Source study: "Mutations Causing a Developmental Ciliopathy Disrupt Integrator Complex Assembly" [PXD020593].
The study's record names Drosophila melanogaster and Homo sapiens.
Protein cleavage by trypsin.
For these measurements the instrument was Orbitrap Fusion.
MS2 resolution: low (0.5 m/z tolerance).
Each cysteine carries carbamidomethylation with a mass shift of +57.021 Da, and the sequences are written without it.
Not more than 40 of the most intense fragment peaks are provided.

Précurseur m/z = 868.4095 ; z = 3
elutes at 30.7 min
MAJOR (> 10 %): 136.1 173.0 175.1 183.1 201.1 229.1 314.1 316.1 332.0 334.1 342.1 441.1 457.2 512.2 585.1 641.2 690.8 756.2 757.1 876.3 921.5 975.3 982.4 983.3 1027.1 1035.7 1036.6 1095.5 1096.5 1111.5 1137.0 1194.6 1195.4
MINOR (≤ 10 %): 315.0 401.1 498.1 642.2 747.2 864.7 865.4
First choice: EAMSDPMLDQYQVILLDEAHER (confident, 99%)
Mods: none
Formula: C111H175N29O39S2
Mass error: +0.9 ppm
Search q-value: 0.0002
Neutral mass: 2602.207 Da
Matched peaks:
136.1	imm Y
173.0	a2+
175.1	y1+
183.1	b2-H2O+
201.1	b2+
314.1	b3-H2O+
316.1	b6++
332.0	b3+
401.1	b4-H2O+
441.1	y3+
512.2	y4+
641.2	y5+
642.2	y5+ isotope
690.8	y17+++
756.2	y6+
757.1	y6+ isotope
865.4	y14++
921.5	y15++
982.4	y8+
983.3	y8+ isotope
1035.7	y17++
1095.5	y9+
1096.5	y9+ isotope
1137.0	y19++
1194.6	y10+
1195.4	y10+ isotope